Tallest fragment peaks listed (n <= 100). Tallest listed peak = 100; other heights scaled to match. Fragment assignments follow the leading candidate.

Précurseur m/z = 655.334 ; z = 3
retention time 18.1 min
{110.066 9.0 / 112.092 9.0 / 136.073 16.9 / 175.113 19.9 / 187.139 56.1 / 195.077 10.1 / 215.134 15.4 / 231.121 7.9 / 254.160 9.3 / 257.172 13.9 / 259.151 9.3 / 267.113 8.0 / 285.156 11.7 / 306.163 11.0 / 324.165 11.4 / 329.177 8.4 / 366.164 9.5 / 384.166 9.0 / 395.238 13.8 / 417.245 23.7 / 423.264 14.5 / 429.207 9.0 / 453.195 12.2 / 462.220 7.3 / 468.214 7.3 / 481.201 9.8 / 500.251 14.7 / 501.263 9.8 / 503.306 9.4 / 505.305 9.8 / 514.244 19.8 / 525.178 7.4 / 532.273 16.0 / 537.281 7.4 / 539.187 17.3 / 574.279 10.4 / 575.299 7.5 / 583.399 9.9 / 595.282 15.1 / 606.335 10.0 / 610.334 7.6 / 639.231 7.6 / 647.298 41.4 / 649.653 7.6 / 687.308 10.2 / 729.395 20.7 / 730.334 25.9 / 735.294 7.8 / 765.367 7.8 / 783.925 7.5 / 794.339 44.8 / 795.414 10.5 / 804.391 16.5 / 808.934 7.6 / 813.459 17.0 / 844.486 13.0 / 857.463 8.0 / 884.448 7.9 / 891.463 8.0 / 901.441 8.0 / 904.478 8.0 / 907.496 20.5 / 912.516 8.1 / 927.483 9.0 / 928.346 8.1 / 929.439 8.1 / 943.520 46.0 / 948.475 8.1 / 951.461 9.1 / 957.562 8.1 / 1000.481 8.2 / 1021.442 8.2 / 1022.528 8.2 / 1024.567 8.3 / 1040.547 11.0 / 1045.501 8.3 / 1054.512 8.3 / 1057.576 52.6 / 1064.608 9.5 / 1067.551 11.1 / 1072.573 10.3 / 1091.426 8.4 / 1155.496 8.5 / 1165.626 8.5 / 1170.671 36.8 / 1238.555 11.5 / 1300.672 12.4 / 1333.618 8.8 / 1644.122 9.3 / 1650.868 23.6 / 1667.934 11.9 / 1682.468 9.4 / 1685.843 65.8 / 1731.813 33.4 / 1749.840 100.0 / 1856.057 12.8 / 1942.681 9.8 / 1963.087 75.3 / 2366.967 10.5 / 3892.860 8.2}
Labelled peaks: y1 +R (175.113); y3 +IE (417.245); y4 +D (532.273); y5 +D (647.298); y5++ (324.165); y6 +M(ox) (794.339); y8 +NL (1021.442); y15 (1749.840); b2 +TI (215.134); b5 +VLR (583.399); b9 (943.520); b10 +N (1057.576); b11 +L (1170.671); y4-H2O (514.244); y6-CH4SO (730.334); y15-CH4SO (1685.843); y15-H2O (1731.813); b10-NH3 (1040.547); b12-NH3 (1300.672); b14-H2O++ (765.367); a2 (187.139); parent-NH3+++ (649.653)
Possible sequences:
1) TIVLRGSTDNLM(ox)DDIER, 0.99
Modified residues: oxidation on M12; Chemical formula: C80H138N24O31S; Calculated monoisotopic mass: 1962.9681 Da; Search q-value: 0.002; Protein's organism: Homo sapiens; Observed mass: 1962.980 Da; Order not shown by the fragments: T1-I2, V3-R5, G6-D9, I15-E16

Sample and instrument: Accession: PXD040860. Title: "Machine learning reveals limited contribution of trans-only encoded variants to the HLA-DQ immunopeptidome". Taxon: Homo sapiens. No protease was used to prepare these peptides. The mass spectrometer was TripleTOF 5600.